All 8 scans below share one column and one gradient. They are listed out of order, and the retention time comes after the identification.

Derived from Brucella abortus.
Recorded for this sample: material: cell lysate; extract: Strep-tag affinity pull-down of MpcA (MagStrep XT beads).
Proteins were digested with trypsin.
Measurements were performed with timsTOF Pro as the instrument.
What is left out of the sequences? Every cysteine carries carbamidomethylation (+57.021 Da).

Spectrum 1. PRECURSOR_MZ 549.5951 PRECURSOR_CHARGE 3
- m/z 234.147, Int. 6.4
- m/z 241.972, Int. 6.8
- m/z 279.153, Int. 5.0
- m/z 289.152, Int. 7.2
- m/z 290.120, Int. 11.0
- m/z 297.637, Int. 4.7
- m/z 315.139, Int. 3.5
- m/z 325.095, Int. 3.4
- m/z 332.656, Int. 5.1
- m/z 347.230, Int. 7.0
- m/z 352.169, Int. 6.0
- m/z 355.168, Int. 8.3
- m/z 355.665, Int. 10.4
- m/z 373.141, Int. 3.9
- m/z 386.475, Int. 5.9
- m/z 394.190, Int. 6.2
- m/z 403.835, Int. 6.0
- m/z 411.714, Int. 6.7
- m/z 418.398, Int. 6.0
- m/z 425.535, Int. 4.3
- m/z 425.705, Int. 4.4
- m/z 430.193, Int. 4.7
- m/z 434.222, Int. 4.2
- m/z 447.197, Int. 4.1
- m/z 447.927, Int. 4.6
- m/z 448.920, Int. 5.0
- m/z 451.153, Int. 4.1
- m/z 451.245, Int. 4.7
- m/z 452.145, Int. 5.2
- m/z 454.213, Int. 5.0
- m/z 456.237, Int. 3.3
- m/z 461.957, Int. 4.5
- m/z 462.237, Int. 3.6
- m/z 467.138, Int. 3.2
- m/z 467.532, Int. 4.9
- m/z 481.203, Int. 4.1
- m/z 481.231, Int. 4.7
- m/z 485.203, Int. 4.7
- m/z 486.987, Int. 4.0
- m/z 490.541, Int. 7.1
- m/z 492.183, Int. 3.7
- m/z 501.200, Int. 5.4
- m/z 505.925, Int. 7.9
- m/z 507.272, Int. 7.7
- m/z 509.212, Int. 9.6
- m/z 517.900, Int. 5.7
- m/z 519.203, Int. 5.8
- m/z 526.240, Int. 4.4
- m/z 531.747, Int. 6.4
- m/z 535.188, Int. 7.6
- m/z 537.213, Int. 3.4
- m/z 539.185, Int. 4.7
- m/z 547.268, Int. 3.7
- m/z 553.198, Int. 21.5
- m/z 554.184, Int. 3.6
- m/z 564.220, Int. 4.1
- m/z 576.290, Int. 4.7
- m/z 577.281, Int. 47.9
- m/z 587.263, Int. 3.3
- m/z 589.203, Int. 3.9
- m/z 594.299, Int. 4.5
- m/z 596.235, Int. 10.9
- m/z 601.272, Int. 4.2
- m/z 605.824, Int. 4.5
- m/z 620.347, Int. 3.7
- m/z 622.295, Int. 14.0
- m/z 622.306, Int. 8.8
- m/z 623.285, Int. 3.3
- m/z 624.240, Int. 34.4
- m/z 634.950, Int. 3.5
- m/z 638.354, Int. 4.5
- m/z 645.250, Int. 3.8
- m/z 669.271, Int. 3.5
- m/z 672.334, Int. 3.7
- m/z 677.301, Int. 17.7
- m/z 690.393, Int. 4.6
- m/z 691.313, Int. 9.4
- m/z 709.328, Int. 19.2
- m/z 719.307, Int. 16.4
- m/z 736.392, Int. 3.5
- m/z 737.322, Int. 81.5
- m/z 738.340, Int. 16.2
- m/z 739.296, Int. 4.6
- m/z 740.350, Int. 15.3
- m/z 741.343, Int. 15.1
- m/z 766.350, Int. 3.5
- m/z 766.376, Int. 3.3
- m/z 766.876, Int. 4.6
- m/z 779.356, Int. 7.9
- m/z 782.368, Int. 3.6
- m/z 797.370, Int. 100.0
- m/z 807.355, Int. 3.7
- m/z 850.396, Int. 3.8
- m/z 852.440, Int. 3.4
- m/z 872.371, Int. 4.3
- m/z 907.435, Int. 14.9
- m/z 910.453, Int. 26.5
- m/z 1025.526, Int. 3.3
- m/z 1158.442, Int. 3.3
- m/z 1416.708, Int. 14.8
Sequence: DN[+0.9840]GQHALIGYDDLSK, very likely
Peak identities:
* 797.370 = y7
* 737.322 = b7
* 577.281 = y5
* 624.240 = b6
* 910.453 = y8
* 553.198 = b5
* 709.328 = a7
* 719.307 = b7-H2O
* 740.350 = y6
* 907.435 = b9
* 1416.708 = y13
* 779.356 = y7-H2O
* 535.188 = b5-H2O
* 347.230 = y3
* 234.147 = y2
* 454.213 = b9^2+
* 766.876 = y14^2+ isotope
* 425.705 = b8^2+
* 850.396 = b8
* 766.376 = y14^2+
tR = 30.8 min

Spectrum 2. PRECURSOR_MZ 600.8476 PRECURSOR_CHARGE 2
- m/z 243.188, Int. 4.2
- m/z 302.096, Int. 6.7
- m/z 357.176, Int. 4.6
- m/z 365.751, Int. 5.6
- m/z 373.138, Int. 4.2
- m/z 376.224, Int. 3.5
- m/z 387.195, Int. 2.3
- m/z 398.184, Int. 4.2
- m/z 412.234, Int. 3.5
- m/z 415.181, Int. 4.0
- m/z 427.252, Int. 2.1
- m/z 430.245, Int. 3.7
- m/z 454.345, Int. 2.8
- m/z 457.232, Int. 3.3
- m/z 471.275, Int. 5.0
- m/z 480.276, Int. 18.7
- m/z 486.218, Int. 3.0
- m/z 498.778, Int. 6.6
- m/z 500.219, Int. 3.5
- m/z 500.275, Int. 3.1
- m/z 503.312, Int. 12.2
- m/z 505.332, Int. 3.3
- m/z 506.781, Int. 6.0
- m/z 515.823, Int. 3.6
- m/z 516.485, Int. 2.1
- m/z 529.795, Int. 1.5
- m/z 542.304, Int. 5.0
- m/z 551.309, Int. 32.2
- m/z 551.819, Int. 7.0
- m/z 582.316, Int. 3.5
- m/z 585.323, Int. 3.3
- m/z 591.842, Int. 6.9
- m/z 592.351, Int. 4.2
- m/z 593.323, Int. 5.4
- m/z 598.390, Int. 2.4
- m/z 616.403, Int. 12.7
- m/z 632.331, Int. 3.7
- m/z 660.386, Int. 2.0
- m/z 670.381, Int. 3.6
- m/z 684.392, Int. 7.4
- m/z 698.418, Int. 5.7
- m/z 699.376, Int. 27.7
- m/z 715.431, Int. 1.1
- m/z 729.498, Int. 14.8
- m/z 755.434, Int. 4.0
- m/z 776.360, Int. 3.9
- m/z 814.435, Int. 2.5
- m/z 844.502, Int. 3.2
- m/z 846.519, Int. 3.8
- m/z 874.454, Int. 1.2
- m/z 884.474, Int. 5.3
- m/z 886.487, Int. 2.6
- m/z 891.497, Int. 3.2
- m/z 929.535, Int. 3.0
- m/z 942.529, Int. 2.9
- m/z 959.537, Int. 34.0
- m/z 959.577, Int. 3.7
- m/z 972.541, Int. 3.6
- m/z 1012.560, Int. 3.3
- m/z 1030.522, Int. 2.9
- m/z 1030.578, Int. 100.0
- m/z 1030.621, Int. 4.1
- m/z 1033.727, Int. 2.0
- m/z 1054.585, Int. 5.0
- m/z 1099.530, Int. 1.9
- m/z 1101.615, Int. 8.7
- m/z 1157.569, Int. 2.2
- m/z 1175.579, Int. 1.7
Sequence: VAAN[+0.9840]DLIKVEK, near certain
Peak identities:
* 1030.578 = y9
* 959.537 = y8
* 551.309 = y10^2+
* 480.276 = y8^2+
* 729.498 = y6
* 616.403 = y5
* 503.312 = y4
* 1101.615 = y10
* 591.842 = precursor-H2O^2+
* 302.096 = internal AN[+0.9840]D
* 506.781 = y9-H2O^2+
* 471.275 = y8-H2O^2+
* 1054.585 = b10
* 542.304 = y10-H2O^2+
* 357.176 = b4
* 373.138 = internal AAN[+0.9840]D
* 415.181 = internal AN[+0.9840]DL
* 1012.560 = y9-H2O
* 457.232 = internal N[+0.9840]DLI
* 844.502 = y7
* 942.529 = y8-NH3
* 598.390 = y5-H2O
tR = 22.6 min

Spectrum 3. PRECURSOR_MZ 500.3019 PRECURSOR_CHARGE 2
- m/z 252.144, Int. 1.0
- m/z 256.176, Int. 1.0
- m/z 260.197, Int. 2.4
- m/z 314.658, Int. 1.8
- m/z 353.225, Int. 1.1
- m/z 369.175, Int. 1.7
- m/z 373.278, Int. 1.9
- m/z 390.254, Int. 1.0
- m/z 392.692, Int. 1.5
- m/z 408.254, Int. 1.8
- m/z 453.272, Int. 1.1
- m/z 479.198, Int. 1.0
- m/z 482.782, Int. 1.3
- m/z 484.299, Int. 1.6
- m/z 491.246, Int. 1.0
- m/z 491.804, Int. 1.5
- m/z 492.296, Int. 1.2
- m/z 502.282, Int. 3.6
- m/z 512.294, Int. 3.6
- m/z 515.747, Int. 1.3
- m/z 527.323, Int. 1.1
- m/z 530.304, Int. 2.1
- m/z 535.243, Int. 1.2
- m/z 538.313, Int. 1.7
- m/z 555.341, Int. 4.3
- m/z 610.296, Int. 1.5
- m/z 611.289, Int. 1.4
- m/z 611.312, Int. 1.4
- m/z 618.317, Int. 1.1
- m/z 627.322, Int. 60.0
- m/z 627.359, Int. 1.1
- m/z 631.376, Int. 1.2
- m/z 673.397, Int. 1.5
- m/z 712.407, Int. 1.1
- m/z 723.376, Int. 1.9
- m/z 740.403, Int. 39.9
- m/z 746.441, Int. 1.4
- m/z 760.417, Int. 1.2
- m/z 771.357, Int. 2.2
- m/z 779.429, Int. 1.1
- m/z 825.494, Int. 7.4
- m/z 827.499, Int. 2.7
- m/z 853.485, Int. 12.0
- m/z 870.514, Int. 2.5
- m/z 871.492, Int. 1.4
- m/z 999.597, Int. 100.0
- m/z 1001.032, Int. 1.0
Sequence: RVAANDLIK, near certain
Peak identities:
* 999.597 = precursor
* 627.322 = b6
* 740.403 = b7
* 853.485 = b8
* 825.494 = y8-H2O
* 512.294 = b5
* 260.197 = y2
* 723.376 = b7-NH3
* 373.278 = y3
* 484.299 = a5
* 610.296 = b6-NH3
* 673.397 = y6
* 712.407 = a7
* 256.176 = b2
tR = 17.4 min

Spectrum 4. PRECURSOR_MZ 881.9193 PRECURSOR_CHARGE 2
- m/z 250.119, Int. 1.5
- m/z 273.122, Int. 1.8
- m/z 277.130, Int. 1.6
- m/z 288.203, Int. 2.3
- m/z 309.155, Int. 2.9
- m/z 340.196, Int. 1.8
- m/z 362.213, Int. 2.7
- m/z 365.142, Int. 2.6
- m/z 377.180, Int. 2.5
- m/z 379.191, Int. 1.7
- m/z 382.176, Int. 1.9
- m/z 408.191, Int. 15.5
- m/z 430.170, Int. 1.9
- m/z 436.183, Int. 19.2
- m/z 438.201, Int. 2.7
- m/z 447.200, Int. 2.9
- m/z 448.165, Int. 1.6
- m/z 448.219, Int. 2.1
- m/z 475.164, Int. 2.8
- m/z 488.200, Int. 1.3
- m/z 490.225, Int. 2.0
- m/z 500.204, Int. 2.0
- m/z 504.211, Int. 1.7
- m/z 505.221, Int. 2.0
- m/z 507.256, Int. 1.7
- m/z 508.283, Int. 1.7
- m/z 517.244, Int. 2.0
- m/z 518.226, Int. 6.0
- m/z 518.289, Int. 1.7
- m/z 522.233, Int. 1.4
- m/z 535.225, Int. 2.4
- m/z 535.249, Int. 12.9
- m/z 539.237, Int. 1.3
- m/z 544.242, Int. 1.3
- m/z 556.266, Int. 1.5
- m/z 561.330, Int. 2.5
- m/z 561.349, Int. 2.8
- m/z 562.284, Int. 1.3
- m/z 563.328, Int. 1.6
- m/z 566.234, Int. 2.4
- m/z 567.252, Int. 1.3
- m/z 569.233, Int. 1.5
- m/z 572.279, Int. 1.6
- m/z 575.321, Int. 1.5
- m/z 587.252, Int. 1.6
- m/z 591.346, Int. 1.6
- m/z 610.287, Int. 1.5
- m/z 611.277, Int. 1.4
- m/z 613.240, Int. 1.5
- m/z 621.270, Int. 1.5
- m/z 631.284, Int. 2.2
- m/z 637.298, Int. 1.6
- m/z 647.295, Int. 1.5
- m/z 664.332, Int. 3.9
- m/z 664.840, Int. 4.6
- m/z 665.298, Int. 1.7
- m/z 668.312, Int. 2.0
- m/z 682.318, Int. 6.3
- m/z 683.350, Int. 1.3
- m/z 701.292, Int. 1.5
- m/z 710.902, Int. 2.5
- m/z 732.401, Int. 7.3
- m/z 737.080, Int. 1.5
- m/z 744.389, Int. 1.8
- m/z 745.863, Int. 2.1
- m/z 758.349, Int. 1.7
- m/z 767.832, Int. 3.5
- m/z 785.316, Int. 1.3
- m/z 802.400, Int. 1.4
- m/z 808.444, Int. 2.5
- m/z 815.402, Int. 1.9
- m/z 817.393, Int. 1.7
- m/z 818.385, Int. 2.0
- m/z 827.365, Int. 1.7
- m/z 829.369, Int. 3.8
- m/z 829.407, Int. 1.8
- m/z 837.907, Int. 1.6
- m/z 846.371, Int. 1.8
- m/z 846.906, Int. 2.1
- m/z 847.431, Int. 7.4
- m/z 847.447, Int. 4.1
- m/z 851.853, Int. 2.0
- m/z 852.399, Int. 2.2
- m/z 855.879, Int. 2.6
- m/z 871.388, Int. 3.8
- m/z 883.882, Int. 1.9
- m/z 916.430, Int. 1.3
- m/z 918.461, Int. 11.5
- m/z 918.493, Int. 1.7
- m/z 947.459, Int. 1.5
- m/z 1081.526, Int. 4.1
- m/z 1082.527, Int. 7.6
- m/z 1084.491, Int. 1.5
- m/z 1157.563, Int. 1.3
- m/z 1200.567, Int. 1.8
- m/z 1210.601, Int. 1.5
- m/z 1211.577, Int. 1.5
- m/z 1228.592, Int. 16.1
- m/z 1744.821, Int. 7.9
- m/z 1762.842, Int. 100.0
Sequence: ASNYVFYAN[+0.9840]GNKASQK, near certain
Peak identities:
* 1762.842 = precursor
* 436.183 = b4
* 1228.592 = y11
* 535.249 = b5
* 918.461 = y9
* 847.431 = y8
* 732.401 = y7
* 682.318 = b6
* 518.226 = b5-NH3
* 1081.526 = y10
* 664.332 = y12^2+
* 365.142 = internal SNY
* 377.180 = internal NYV
* 561.330 = y5
* 745.863 = y13^2+
* 517.244 = b5-H2O
* 382.176 = internal FYA
* 273.122 = b3
* 829.407 = y8-H2O
* 507.256 = a5
* 665.298 = b6-NH3
* 827.365 = b7-H2O
* 837.907 = y15-NH3^2+
* 1210.601 = y11-H2O
* 1211.577 = y11-NH3
* 916.430 = b8
tR = 21.9 min

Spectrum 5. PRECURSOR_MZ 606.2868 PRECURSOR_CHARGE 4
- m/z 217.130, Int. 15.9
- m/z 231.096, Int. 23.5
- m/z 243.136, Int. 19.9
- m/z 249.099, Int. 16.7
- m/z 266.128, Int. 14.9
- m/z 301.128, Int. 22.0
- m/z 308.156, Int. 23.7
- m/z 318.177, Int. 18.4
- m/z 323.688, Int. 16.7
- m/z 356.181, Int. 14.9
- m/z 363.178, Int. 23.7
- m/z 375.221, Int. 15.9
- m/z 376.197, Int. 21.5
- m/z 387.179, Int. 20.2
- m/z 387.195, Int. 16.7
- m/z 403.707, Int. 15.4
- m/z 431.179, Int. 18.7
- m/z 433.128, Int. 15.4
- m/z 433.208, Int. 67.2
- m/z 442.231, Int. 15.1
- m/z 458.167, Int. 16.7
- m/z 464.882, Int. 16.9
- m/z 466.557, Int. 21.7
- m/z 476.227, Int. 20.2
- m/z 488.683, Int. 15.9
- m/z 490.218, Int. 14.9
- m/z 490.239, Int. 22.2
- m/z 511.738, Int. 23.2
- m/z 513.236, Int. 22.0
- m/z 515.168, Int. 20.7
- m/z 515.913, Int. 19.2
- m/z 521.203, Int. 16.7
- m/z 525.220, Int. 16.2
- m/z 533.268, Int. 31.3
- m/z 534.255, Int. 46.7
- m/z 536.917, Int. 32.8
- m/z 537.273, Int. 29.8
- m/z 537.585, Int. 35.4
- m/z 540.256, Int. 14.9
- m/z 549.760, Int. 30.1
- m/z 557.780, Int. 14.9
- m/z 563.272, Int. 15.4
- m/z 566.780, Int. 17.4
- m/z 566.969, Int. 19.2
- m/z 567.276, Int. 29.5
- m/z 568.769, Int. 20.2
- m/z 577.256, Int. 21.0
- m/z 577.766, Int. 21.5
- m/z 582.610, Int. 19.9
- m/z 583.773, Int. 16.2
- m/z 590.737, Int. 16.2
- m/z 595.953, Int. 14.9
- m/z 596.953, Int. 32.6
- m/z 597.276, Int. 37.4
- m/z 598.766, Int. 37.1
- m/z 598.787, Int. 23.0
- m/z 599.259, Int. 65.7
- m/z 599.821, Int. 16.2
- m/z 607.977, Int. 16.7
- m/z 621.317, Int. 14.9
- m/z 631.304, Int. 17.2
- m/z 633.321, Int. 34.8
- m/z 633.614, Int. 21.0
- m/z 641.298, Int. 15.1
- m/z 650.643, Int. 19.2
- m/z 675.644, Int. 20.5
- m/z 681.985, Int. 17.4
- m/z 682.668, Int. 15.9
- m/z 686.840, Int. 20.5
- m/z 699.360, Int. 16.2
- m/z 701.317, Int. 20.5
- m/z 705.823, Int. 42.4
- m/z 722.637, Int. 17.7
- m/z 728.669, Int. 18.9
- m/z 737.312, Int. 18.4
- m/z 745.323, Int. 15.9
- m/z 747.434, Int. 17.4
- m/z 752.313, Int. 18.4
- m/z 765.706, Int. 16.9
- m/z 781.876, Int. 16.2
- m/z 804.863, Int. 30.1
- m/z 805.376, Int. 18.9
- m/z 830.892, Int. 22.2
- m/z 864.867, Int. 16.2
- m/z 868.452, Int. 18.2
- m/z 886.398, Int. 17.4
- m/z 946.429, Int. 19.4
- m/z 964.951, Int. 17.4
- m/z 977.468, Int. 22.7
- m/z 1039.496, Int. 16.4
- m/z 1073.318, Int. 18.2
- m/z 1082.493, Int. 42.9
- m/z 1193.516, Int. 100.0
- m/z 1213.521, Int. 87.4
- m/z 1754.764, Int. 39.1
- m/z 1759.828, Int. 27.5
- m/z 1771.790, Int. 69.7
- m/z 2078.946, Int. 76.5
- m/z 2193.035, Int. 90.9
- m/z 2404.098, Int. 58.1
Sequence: ETLEYHHDKHHQAYVTN[+0.9840]GNK, very likely
Peak identities:
* 2078.946 = y17
* 1771.790 = b14-H2O
* 433.208 = y4
* 534.255 = y5
* 705.823 = b11-NH3^2+
* 597.276 = b14^3+
* 633.321 = y6
* 804.863 = b13-H2O^2+
* 308.156 = y6-H2O^2+
* 231.096 = b2
* 977.468 = y9-H2O
* 577.256 = b9^2+
* 387.179 = b6^2+
* 650.643 = y16^3+
* 805.376 = b13-NH3^2+
* 318.177 = y3
* 566.780 = y10^2+
* 886.398 = b14-H2O^2+
* 699.360 = y12^2+
* 557.780 = y10-H2O^2+
tR = 17.1 min

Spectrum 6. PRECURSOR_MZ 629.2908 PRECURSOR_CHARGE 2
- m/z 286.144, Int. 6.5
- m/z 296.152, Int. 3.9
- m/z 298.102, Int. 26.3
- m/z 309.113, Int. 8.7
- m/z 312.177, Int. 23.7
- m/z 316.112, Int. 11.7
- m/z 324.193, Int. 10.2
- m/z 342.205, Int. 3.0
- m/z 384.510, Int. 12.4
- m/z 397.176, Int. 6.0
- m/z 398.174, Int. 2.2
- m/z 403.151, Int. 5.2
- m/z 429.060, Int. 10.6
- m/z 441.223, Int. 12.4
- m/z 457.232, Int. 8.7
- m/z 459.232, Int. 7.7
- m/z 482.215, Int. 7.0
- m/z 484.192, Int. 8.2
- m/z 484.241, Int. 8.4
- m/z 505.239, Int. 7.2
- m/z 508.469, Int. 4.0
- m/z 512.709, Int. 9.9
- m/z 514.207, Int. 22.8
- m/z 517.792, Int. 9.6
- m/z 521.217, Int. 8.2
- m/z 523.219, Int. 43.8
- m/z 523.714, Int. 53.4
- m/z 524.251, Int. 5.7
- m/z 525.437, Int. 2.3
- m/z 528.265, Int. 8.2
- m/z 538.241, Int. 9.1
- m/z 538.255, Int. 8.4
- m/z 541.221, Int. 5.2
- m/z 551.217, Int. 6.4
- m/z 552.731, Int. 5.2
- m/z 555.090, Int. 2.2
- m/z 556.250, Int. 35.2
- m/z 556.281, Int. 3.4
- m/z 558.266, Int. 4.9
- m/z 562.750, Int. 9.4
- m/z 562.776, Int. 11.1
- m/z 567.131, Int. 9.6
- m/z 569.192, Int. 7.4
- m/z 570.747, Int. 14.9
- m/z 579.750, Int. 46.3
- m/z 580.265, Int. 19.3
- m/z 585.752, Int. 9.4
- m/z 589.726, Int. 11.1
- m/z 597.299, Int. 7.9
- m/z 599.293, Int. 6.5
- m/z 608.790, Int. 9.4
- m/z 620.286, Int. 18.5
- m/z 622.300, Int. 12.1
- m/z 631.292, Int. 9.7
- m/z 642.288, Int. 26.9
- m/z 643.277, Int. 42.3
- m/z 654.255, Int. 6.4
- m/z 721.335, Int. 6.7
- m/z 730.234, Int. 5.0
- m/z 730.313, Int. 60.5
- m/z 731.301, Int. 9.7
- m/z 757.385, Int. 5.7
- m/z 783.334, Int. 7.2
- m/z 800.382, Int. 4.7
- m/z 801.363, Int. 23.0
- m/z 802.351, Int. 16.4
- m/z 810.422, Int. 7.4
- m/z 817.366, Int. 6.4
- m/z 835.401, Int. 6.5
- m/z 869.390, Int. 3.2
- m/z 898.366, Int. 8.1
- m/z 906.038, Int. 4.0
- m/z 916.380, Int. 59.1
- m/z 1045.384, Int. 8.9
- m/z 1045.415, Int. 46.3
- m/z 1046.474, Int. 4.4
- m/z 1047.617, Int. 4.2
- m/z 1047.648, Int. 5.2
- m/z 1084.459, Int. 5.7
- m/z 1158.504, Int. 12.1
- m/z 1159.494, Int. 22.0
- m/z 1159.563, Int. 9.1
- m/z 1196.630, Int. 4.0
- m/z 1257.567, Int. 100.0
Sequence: VLEDASSN[+0.9840]EHR, near certain
Peak identities:
* 730.313 = y6
* 916.380 = y8
* 579.750 = y10^2+
* 1045.415 = y9
* 523.219 = y9^2+
* 643.277 = y5
* 556.250 = y4
* 312.177 = y2
* 801.363 = y7
* 514.207 = y9-H2O^2+
* 620.286 = precursor-H2O^2+
* 570.747 = y10-H2O^2+
* 441.223 = y3
* 1158.504 = y10
* 324.193 = b3-H2O
* 538.241 = y4-H2O
* 457.232 = b4
* 528.265 = b5
* 898.366 = y8-H2O
* 597.299 = b6-H2O
* 783.334 = y7-H2O
* 817.366 = b8
* 403.151 = internal EDAS
* 342.205 = b3
tR = 9.8 min

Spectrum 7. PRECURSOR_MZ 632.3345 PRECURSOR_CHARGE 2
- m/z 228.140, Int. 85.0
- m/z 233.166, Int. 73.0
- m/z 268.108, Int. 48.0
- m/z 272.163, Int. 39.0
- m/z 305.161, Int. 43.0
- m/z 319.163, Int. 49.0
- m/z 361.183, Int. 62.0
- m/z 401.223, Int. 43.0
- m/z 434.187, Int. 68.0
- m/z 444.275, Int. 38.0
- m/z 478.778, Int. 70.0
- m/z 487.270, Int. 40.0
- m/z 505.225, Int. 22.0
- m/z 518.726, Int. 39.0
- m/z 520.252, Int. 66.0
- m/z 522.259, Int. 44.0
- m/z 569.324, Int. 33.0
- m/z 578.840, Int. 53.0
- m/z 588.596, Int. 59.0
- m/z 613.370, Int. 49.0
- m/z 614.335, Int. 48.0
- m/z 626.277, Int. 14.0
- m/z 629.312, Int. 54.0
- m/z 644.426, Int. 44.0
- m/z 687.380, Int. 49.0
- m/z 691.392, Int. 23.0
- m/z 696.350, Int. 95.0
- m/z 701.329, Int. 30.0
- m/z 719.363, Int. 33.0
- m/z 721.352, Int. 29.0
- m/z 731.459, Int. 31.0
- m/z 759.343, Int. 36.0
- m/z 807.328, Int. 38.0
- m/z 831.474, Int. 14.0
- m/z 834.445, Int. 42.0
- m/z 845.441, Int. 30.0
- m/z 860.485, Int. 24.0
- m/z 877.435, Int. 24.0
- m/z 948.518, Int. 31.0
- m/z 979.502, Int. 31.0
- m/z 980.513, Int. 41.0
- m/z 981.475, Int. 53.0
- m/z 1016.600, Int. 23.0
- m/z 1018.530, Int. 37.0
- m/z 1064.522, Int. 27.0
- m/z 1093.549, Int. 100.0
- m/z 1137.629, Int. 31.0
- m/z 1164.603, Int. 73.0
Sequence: VAGGFLTIAN[+0.9840]DGK, near certain
Peak identities:
* 1093.549 = y11
* 1164.603 = y12
* 434.187 = y4
* 319.163 = y3
* 1018.530 = y10-H2O
* 719.363 = y7
* 979.502 = y9
* 505.225 = y5
tR = 36.3 min

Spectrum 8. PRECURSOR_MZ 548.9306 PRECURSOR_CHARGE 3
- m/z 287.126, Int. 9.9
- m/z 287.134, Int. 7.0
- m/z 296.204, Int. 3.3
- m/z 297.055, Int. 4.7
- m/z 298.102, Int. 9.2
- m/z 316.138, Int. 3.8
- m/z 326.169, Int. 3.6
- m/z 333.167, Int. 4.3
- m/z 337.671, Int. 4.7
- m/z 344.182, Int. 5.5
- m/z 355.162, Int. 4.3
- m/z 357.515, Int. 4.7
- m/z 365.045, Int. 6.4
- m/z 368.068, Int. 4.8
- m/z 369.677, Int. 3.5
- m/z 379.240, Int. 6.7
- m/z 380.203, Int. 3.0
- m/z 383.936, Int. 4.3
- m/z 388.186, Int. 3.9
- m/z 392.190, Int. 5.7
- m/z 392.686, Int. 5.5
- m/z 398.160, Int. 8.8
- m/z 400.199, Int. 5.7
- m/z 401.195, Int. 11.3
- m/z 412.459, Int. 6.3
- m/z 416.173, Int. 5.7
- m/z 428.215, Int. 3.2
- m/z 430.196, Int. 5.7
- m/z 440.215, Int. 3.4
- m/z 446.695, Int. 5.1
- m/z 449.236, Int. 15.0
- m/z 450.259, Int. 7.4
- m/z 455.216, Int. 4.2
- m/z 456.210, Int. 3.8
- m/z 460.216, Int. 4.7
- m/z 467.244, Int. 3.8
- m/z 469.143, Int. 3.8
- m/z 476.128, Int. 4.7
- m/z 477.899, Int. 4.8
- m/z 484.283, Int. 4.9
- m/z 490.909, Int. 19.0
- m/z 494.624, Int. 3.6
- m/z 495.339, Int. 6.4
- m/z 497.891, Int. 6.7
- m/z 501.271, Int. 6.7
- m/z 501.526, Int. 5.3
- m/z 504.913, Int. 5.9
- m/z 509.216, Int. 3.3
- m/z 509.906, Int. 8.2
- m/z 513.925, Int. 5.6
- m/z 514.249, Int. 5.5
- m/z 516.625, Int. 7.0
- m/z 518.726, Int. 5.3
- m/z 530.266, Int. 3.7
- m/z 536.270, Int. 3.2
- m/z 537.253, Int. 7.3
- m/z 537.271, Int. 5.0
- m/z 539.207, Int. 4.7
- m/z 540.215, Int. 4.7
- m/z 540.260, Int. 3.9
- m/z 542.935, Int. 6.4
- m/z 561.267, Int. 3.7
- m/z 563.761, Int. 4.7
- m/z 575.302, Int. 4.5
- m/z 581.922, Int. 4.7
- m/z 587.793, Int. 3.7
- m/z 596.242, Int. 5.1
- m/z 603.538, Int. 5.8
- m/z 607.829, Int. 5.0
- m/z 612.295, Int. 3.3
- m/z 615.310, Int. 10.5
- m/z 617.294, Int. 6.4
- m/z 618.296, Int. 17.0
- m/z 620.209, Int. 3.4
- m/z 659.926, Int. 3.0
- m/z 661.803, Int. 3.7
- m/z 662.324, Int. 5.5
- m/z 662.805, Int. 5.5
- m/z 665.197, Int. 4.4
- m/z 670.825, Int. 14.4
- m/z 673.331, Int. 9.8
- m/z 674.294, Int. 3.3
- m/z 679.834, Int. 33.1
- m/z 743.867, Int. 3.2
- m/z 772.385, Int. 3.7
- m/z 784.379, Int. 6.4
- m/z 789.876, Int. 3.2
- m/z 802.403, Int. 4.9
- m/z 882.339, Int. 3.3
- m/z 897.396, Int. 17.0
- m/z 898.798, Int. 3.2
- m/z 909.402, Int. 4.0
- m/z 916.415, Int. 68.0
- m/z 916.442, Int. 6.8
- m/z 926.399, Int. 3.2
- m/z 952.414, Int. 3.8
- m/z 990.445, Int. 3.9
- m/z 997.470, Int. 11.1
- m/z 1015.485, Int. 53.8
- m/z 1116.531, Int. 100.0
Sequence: TGQELTVN[+0.9840]QSHAGSSK, very likely
Peak identities:
* 1116.531 = y11
* 916.415 = y9
* 1015.485 = y10
* 679.834 = y13^2+
* 449.236 = y5
* 670.825 = y13-H2O^2+
* 401.195 = y8^2+
* 997.470 = y10-H2O
* 615.310 = y12^2+
* 673.331 = y7
* 398.160 = b4-H2O
* 287.134 = b3
* 542.935 = precursor-H2O^3+
* 392.190 = y8-H2O^2+
* 416.173 = b4
* 430.196 = internal VN[+0.9840]QS
* 344.182 = internal ELT
* 392.686 = y8-NH3^2+
* 662.805 = b13^2+
* 388.186 = a4
* 772.385 = y15^2+
* 326.169 = internal ELT-H2O
* 612.295 = b6-H2O
* 428.215 = internal GQEL
* 743.867 = y14^2+
tR = 13.2 min